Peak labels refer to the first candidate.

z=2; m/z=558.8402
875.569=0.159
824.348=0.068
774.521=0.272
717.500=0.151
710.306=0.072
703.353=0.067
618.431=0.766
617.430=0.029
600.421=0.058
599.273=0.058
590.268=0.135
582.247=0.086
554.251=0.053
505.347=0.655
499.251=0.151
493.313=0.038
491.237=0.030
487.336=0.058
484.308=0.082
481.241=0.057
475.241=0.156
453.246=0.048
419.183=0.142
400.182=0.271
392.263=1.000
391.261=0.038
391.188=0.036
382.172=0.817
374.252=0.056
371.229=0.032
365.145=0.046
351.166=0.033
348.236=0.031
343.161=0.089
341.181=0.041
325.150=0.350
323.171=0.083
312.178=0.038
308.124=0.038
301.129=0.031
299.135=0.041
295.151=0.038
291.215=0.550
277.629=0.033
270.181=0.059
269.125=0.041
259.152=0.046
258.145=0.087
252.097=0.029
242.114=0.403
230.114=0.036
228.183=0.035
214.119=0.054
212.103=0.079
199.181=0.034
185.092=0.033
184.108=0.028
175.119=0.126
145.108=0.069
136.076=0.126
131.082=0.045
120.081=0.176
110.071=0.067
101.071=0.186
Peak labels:
- 291.215: y1
- 392.263: y2
- 505.347: y3
- 618.431: y4
- 717.500: y5
- 774.521: y6
- 875.569: y7
- 242.114: b2
- 343.161: b3
- 400.182: b4
- 499.251: b5
- 374.252: y2-18
- 487.336: y3-18
- 600.421: y4-18
- 493.313: y8-18^2+
- 325.150: b3-18
- 382.172: b4-18
- 481.241: b5-18
- 214.119: a2
- 212.103: QT-18 internal
- 230.114: QT internal
- 258.145: TGV internal
- 270.181: GVL internal
- 371.229: TGVL internal
- 101.071: imm. Q
- 145.108: cleaved tag
Best match: [Acetyl]-AQTGVLLTK[iTRAQ4plex], probability 0.99
Modified residues: acetylation on the N-terminus and an iTRAQ 4-plex tag on K9; Chemical formula: C47[13C]3H89N12[15N]O15; Calculated mass: 1115.6672 Da; Intensity explained: 74%; Bonds covered: 7 of 8; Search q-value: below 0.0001; Protein: Tektin-4 (Tekt4, Q149S1); Position in protein: 2-10; Residues whose order the peaks leave open: A1-Q2

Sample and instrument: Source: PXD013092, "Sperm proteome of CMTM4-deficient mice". The specimen is from Mus musculus. Recorded for this sample: material: sperm; itraq mix: Cmtm4 knockout and wild type. Proteolysis was carried out with trypsin. The instrument used was Q Exactive.